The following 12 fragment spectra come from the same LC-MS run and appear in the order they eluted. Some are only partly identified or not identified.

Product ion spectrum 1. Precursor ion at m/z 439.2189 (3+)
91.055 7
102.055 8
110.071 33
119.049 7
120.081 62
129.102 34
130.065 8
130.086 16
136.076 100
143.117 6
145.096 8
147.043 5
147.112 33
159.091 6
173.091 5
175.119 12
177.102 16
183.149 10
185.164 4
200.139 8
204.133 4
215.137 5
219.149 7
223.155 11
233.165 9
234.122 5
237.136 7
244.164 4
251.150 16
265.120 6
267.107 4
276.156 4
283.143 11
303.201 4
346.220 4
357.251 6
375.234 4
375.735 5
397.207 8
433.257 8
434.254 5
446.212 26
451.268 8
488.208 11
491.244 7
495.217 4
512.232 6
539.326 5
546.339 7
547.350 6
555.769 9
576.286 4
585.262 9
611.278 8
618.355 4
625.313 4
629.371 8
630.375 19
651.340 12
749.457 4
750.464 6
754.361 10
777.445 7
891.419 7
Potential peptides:
#1 YFLHEIDSYK with an M+1 precursor: 99%
Formula: C63H87N13O18
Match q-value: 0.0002
Precursor neutral mass: 1314.635 Da (M+1 peak)
Peak assignments:
mz,ion
147.112,y_1
397.207,y_3
512.232,y_4
625.313,y_5
754.361,y_6
891.419,y_7
446.212,y_7^2+
576.286,y_9^2+
129.102,y_1-H2O
130.086,y_1-NH3
283.143,a_2
223.155,int(LH-CO)
251.150,int(LH)
267.107,int(HE)
495.217,int(HEID)
102.055,immonium E
110.071,immonium H
120.081,immonium F
136.076,immonium Y

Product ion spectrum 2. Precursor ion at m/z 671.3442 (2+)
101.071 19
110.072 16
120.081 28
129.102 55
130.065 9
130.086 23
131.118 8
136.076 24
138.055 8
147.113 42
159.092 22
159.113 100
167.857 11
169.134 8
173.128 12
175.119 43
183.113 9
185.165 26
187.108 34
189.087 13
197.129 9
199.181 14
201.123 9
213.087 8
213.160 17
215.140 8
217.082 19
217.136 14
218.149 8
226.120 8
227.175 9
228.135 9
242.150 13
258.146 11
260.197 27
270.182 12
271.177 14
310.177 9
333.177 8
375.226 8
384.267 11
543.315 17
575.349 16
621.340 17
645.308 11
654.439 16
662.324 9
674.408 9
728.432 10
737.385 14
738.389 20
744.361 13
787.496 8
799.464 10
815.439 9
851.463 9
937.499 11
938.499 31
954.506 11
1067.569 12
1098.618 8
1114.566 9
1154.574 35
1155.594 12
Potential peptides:
#1 SVSESLSNEFLK with an M+2 precursor: 80%
Precursor neutral mass: 1340.674 Da (M+2 peak)
Peak assignments:
mz,ion
147.113,y_1
260.197,y_2
737.385,y_6
937.499,y_8
187.108,b_2
129.102,y_1-H2O
130.086,y_1-NH3
159.113,a_2
120.081,immonium F
738.389,y_6 iso1
938.499,y_8 iso1

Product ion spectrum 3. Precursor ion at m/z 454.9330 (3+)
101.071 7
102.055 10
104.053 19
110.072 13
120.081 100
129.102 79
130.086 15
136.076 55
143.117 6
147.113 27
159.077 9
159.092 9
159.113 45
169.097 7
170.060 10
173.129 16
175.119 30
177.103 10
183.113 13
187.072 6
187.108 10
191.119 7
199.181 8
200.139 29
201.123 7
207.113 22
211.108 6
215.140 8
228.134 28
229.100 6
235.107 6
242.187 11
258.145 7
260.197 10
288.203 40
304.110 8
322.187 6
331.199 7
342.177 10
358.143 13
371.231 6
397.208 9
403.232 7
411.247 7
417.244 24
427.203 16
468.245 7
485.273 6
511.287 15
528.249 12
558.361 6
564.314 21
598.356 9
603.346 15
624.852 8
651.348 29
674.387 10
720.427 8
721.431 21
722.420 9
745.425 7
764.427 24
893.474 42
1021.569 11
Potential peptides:
#1 INLKELSFELR with an M+1 precursor: 99%
Formula: C62H104N16O18
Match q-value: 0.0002
Precursor neutral mass: 1361.777 Da (M+1 peak)
Peak assignments:
mz,ion
175.119,y_1
288.203,y_2
417.244,y_3
564.314,y_4
651.348,y_5
764.427,y_6
893.474,y_7
1021.569,y_8
511.287,y_8^2+
624.852,y_10^2+
228.134,b_2
598.356,b_5
211.108,b_2-NH3
200.139,a_2
371.231,int(LKE)
485.273,int(NLKE)
102.055,immonium E
120.081,immonium F

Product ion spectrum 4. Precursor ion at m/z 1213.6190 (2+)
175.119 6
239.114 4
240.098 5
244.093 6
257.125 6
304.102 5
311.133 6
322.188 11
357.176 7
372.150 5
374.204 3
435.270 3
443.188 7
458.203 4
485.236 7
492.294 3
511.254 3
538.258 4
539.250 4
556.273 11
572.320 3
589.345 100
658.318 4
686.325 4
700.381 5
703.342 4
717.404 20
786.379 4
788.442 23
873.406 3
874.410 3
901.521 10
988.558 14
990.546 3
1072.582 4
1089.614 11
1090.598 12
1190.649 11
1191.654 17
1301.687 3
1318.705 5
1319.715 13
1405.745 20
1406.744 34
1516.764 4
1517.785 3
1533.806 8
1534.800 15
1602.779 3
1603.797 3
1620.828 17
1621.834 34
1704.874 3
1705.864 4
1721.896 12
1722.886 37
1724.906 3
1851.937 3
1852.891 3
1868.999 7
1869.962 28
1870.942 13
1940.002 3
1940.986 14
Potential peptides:
#1 LDQQAFTSQSQTTSLAQPGIFR with an M+2 precursor: 95%
Formula: C105H166N30O36
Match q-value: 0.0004
Precursor neutral mass: 2425.223 Da (M+2 peak)
Peak assignments:
mz,ion
175.119,y_1
322.188,y_2
435.270,y_3
492.294,y_4
589.345,y_5
717.404,y_6
788.442,y_7
901.521,y_8
988.558,y_9
1089.614,y_10
1190.649,y_11
1318.705,y_12
1405.745,y_13
1533.806,y_14
1620.828,y_15
1721.896,y_16
1940.002,y_18
357.176,b_3
485.236,b_4
556.273,b_5
703.342,b_6
572.320,y_5-NH3
700.381,y_6-NH3
1072.582,y_10-NH3
1301.687,y_12-NH3
1516.764,y_14-NH3
1603.797,y_15-NH3
1851.937,y_17-NH3
538.258,b_5-H2O
539.250,b_5-NH3
786.379,b_7-H2O
873.406,b_8-H2O
244.093,int(DQ)
257.125,int(QQ)
372.150,int(DQQ)
443.188,int(DQQA)
874.410,b_8-H2O iso1
1191.654,y_11 iso1
1319.715,y_12 iso1
1406.744,y_13 iso1
1534.800,y_14 iso1
1621.834,y_15 iso1
1722.886,y_16 iso1

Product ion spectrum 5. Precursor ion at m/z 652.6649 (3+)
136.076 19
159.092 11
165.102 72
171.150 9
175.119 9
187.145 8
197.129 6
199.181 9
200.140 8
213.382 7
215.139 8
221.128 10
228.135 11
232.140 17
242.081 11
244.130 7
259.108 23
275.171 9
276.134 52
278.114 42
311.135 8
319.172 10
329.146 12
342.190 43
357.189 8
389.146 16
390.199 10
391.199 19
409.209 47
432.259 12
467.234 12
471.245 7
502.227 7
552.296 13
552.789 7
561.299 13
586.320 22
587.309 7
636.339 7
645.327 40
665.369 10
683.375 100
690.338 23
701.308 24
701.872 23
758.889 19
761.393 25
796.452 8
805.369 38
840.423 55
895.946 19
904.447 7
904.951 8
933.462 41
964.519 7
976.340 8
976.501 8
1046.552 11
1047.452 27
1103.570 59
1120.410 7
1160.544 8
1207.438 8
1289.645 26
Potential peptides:
#1 FQYNLWGIKDEELSGR with an M+1 precursor: 99%
Formula: C89H131N23O27
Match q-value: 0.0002
Precursor neutral mass: 1954.973 Da (M+1 peak)
Peak assignments:
mz,ion
175.119,y_1
232.140,y_2
319.172,y_3
432.259,y_4
561.299,y_5
690.338,y_6
805.369,y_7
933.462,y_8
467.234,y_8^2+
1046.552,y_9
1103.570,y_10
1289.645,y_11
645.327,y_11^2+
701.872,y_12^2+
758.889,y_13^2+
840.423,y_14^2+
904.447,y_15^2+
276.134,b_2
895.946,y_15-NH3^2+
259.108,b_2-NH3
200.140,int(NL-CO)
228.135,int(NL)
244.130,int(KD)
278.114,int(YN)
357.189,int(LWG)
391.199,int(YNL)
136.076,immonium Y
159.092,immonium W
904.951,y_15^2+ iso1

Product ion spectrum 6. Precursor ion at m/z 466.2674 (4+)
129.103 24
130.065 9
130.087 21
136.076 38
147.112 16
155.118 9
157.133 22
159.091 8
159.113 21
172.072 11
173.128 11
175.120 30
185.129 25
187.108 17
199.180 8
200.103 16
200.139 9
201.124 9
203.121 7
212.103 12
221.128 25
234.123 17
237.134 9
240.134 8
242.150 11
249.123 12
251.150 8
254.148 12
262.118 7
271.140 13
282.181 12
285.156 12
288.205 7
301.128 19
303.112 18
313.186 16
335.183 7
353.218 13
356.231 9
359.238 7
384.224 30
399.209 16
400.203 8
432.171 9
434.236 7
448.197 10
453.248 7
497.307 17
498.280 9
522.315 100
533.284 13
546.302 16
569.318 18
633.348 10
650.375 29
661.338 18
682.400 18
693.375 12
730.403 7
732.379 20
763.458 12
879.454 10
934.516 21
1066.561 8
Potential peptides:
#1 IAQAIISVMGNLQPHLR with an M+1 precursor: 99%
Formula: C82H141N25O22S
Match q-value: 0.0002
Precursor neutral mass: 1861.040 Da (M+1 peak)
Peak assignments:
mz,ion
175.120,y_1
288.205,y_2
522.315,y_4
650.375,y_5
763.458,y_6
934.516,y_8
533.284,y_9^2+
185.129,b_2
313.186,b_3
384.224,b_4
497.307,b_5
633.348,y_5-NH3
730.403,y_13-H2O^2+
157.133,a_2
356.231,a_4
271.140,int(AQA)
285.156,int(GNL)
303.112,int(MGN)
453.248,int(NLQP)

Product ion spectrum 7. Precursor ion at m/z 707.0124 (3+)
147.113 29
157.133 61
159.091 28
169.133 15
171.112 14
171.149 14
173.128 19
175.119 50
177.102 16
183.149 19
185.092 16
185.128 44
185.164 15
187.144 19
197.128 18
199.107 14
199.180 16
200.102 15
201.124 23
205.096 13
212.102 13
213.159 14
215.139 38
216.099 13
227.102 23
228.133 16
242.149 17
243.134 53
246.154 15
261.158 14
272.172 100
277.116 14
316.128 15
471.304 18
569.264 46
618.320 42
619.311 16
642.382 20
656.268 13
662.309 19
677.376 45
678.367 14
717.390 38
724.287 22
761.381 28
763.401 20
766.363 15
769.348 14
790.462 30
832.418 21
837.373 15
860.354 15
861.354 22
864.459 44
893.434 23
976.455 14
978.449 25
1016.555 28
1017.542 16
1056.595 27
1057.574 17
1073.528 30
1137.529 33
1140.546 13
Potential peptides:
#1 AILTTGFEFPM(ox)NEEAFGVK with an M+2 precursor: 35%
Precursor neutral mass: 2118.015 Da (M+2 peak)
Peak assignments:
mz,ion
147.113,y_1
261.158,y_5^2+
893.434,y_8
1137.529,y_10
569.264,y_10^2+
185.128,b_2
761.381,y_7-H2O
1073.528,y_10-CH4SO
157.133,a_2

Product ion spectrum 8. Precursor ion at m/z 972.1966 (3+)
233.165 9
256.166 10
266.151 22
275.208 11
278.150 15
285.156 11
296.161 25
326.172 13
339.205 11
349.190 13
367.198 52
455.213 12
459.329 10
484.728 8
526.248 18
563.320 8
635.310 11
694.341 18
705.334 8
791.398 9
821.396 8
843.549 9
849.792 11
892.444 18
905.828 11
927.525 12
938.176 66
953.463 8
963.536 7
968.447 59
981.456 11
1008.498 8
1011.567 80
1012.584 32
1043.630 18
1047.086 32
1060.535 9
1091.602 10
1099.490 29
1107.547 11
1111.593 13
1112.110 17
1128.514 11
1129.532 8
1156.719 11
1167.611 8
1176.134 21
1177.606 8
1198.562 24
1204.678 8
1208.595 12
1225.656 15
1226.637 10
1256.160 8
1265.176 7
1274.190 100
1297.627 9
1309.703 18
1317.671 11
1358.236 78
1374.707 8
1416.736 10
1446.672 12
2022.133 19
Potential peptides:
#1 TPPAPVEEAPAGPTAEELLAEIRDALKK with an M+1 precursor: 99%
Formula: C129H213N33O43
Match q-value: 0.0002
Precursor neutral mass: 2913.568 Da (M+1 peak)
Peak assignments:
mz,ion
275.208,y_2
459.329,y_4
843.549,y_7
1043.630,y_9
1156.719,y_10
927.525,y_17^2+
2022.133,y_19
1011.567,y_19^2+
1047.086,y_20^2+
1111.593,y_21^2+
1176.134,y_22^2+
1225.656,y_23^2+
1274.190,y_24^2+
1309.703,y_25^2+
1358.236,y_26^2+
905.828,y_26^3+
938.176,y_27^3+
296.161,b_3
367.198,b_4
563.320,b_6
821.396,b_8
892.444,b_9
1060.535,b_11
1167.611,y_22-NH3^2+
1265.176,y_24-H2O^2+
278.150,b_3-H2O
349.190,b_4-H2O
339.205,a_4
266.151,int(PPA)
326.172,int(PVE)
455.213,int(PVEE)

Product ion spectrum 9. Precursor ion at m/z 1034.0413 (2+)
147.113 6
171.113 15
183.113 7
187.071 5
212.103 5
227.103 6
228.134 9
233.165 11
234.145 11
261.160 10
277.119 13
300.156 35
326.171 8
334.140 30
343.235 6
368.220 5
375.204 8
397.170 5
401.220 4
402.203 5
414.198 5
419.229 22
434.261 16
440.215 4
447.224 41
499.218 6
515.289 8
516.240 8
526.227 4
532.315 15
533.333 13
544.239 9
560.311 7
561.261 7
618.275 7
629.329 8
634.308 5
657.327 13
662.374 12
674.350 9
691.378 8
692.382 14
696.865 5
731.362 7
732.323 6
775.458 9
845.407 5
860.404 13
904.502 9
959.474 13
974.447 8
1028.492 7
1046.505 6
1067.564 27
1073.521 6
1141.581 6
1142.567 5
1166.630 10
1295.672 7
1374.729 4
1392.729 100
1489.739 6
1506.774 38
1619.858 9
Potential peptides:
#1 LGEFINPEVYELEVSISK with an M+1 precursor: 99%
Formula: C95H148N20O31
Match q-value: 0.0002
Precursor neutral mass: 2066.068 Da (M+1 peak)
Peak assignments:
mz,ion
147.113,y_1
234.145,y_2
434.261,y_4
533.333,y_5
662.374,y_6
775.458,y_7
904.502,y_8
1067.564,y_9
1166.630,y_10
1295.672,y_11
1392.729,y_12
696.865,y_12^2+
1506.774,y_13
1619.858,y_14
171.113,b_2
300.156,b_3
447.224,b_4
560.311,b_5
674.350,b_6
1374.729,y_12-H2O
1489.739,y_13-NH3
657.327,b_6-NH3
419.229,a_4
532.315,a_5
187.071,int(GE)
212.103,int(NP)
227.103,int(PE)
228.134,int(IN)
233.165,int(FI-CO)
261.160,int(FI)
277.119,int(EF)
326.171,int(PEV)
334.140,int(GEF)
375.204,int(FIN)
440.215,int(NPEV)
618.275,int(PEVYE)
731.362,int(PEVYEL)

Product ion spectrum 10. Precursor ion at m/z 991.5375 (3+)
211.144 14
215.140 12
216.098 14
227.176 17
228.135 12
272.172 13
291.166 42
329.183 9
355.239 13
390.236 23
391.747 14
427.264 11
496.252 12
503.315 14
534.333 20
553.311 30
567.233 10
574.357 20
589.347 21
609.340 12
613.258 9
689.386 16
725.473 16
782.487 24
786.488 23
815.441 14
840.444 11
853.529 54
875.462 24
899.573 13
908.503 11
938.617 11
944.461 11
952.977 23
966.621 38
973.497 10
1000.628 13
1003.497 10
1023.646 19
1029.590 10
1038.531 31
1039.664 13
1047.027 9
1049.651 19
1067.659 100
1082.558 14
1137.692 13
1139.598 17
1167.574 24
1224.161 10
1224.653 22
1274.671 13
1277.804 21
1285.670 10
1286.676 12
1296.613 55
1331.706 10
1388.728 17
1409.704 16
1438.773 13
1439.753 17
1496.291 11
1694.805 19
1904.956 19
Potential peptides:
#1 RVVVTGLGALTPIGNNIEEYWDALVSGK with an M+1 precursor: 99%
Formula: C134H215N35O41
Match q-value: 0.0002
Precursor neutral mass: 2971.591 Da (M+1 peak)
Peak assignments:
mz,ion
291.166,y_3
390.236,y_4
503.315,y_5
574.357,y_6
689.386,y_7
875.462,y_8
1038.531,y_9
1167.574,y_10
1296.613,y_11
1409.704,y_12
1694.805,y_15
1904.956,y_17
952.977,y_17^2+
1003.497,y_18^2+
355.239,b_3
725.473,b_7
782.487,b_8
391.747,b_8^2+
853.529,b_9
427.264,b_9^2+
966.621,b_10
1067.659,b_11
534.333,b_11^2+
1277.804,b_13
944.461,y_17-NH3^2+
1049.651,b_11-H2O
938.617,a_10
1039.664,a_11
211.144,int(PI)
215.140,int(LT)
228.135,int(NI)
329.183,int(TGLG)
496.252,int(PIGNN)
609.340,int(PIGNNI)

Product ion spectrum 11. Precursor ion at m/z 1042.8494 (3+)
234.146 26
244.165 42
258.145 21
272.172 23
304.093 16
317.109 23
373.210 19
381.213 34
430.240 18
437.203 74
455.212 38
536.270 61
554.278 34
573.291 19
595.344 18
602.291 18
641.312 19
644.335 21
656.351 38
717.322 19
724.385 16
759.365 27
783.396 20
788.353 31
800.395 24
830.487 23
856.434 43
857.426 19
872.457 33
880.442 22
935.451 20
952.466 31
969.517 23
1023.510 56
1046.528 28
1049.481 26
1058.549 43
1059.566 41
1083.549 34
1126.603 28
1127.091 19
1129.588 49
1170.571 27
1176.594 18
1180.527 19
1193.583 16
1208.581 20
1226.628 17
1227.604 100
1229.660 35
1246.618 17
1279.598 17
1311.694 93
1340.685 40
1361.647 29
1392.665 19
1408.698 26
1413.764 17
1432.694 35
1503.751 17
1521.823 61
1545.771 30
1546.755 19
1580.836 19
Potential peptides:
#1 QLTSMSGLIDFLSNDYLGFANNETLFSK with an M+1 precursor: 85%
Formula: C140H213N33O46S
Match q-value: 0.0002
Precursor neutral mass: 3125.526 Da (M+1 peak)
Peak assignments:
mz,ion
234.146,y_2
381.213,y_3
595.344,y_5
724.385,y_6
952.466,y_8
1023.510,y_9
1170.571,y_10
1227.604,y_11
1340.685,y_12
1503.751,y_13
1046.528,b_10
1193.583,b_11
935.451,y_8-NH3
800.395,b_8-H2O
258.145,int(SGL)
317.109,int(SND)

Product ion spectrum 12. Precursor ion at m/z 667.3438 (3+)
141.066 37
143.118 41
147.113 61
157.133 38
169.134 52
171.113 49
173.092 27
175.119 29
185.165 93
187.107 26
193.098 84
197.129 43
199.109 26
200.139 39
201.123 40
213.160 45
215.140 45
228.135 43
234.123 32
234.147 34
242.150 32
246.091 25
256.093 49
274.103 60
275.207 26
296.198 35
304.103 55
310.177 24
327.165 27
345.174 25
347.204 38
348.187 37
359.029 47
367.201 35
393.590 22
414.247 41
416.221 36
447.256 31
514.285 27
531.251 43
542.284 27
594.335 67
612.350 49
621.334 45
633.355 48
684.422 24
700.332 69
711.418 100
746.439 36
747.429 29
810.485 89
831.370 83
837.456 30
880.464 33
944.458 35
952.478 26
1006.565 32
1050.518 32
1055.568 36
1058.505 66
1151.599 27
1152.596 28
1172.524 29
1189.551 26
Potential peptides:
#1 RTGVPTVVMNLMFDAGYK with an M+1 precursor: 99%
Formula: C89H143N23O25S2
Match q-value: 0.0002
Precursor neutral mass: 1999.010 Da (M+1 peak)
Peak assignments:
mz,ion
147.113,y_1
310.177,y_2
367.201,y_3
700.332,y_6
831.370,y_7
944.458,y_8
1058.505,y_9
1189.551,y_10
414.247,b_4
612.350,b_6
711.418,b_7
810.485,b_8
1055.568,b_10
1172.524,y_10-NH3
594.335,b_6-H2O
347.204,b_7-H2O^2+

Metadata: The biological material was derived from Maribacter sp. MAR_2009_72. The study asks how particle-associated Maribacter strains degrade laminarin without a canonical polysaccharide utilization locus. Maribacter sp. MAR_2009_72 was grown on limiting casamino acids alone or with added laminarin, glucose or galactose, in triplicate cultures, and whole-cell proteomes were compared. Recorded for this sample: strain: MAR_2009_72 (DSM 29384); material: cells; medium: HaHa_100V with 0.3 g/L casamino acids; treatment: galactose; dose: 2 g/L; time: harvest at OD600 0.25. Protease for the digest: trypsin. Acquired on Q Exactive HF with HCD.